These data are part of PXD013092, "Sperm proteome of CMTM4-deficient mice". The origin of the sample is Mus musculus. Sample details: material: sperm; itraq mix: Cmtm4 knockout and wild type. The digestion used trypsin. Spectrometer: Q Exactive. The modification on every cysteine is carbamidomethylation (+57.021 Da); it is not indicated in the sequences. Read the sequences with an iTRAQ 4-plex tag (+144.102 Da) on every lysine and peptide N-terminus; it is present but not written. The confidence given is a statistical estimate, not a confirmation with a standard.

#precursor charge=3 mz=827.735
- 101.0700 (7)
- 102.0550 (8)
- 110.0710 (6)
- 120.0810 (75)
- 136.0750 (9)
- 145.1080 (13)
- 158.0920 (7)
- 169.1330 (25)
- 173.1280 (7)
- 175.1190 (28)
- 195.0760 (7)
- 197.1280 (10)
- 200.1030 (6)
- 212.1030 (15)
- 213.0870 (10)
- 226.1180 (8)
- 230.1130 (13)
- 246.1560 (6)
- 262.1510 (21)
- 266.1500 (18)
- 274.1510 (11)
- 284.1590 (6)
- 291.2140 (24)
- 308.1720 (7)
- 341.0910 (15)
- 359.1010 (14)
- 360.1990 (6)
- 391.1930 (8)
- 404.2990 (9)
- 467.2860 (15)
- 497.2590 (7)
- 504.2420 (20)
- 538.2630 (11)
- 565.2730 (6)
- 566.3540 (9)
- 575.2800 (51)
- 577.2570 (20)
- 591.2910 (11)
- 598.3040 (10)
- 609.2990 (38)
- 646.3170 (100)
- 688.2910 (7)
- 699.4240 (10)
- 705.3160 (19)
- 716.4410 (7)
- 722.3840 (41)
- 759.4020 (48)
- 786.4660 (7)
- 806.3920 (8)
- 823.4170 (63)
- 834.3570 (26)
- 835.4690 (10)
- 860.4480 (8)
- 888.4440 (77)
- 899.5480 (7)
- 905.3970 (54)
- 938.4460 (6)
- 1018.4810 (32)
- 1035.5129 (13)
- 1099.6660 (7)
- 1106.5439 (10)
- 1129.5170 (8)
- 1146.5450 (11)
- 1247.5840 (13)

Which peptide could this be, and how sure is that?
ETEAALEFAQTQLAEQGEESR (prob. 0.99)

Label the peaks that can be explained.
imm. Q = 101.0700, imm. E = 102.0550, imm. F = 120.0810, tag ion = 145.1080, y1-NH3+ = 158.0920, y1+ = 175.1190, internal AQ = 200.1030, internal QT-H2O = 212.1030, internal QT = 230.1130, a1+ = 246.1560, y2+ = 262.1510, b1+ = 274.1510, y3+ = 391.1930, b3+ = 504.2420, b4+ = 575.2800, y5+ = 577.2570, b5+ = 646.3170, y6-NH3+ = 688.2910, y6+ = 705.3160, b6+ = 759.4020, y7+ = 834.3570, a7+ = 860.4480, b7+ = 888.4440, y8+ = 905.3970, y9+ = 1018.4810, b8+ = 1035.5129, b9+ = 1106.5439, y10-NH3+ = 1129.5170, y10+ = 1146.5450, y11+ = 1247.5840

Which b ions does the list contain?
b1, b3, b4, b5, b6, b7, b8 and b9.

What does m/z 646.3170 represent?
The annotation at m/z 646.3170 is b5+, which stands for the first 5 residues (ETEAA), charge 1+.